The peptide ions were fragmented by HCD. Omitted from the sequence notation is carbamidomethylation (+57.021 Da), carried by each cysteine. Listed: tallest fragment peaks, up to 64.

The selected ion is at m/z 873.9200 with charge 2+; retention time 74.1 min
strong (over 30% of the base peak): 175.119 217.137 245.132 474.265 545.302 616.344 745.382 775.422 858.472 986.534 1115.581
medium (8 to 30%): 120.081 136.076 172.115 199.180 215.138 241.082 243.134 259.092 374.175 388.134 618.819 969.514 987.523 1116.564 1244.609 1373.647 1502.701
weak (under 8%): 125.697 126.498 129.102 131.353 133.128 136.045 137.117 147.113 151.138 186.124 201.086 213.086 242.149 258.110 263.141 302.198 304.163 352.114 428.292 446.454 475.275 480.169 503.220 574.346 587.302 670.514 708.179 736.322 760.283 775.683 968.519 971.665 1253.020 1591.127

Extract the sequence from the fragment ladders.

The precursor has m/z 873.9200 and charge 2+, which gives a neutral mass of 1745.825 Da.

y ions in order from the C-terminus, measured from water plus a proton (19.018):
y1 175.119: +156.101 = R
y2 304.163: +129.044 = E
y4 474.265: +170.102 = a gap consistent with A + V, or G + L/I
y5 545.302: +71.037 = A
y6 616.344: +71.042 = A
y7 745.382: +129.038 = E
y8 858.472: +113.090 = L/I
y9 986.534: +128.062 = Q
y10 1115.581: +129.047 = E
y11 1244.609: +129.028 = E
y12 1373.647: +129.038 = E
y13 1502.701: +129.054 = E
Remainder from the last y ion to MH+: 244.13 = a gap consistent with F + P, or L/I + M

b series, read from the N-terminus, starting from a proton (1.007):
b2 245.132: +244.125 = a gap consistent with F + P, or L/I + M
b3 374.175: +129.043 = E
b4 503.220: +129.045 = E

Together the steps give [gap 244.125]EEEEQLEAA[gap 170.102]ER, with each open stretch written as its mass. Mass does not tell L from I, so L stands for either.

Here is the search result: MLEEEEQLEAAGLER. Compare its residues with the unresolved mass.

- ML: calculated 244.125, observed 244.125
- GL: calculated 170.106, observed 170.102
The peptide's calculated mass is 1745.814 Da.

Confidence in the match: confident, 99%
Ion assignments: 175.12 [y1 +R], 304.16 [y2 +E], 474.27 [y4 +GL], 545.30 [y5 +A], 616.34 [y6 +A], 745.38 [y7 +E], 858.47 [y8 +L], 986.53 [y9 +Q], 1115.58 [y10 +E], 1244.61 [y11 +E], 1373.65 [y12 +E], 1502.70 [y13 +E], 245.13 [b2 +ML], 374.18 [b3 +E], 503.22 [b4 +E], 968.52 [y9-H2O], 969.51 [y9-NH3], 217.14 [a2], 201.09 [EA internal], 215.14 [LE-CO internal], 241.08 [EE-H2O internal], 242.15 [QL internal], 243.13 [LE internal], 258.11 [EQ internal], 259.09 [EE internal], 388.13 [EEE internal]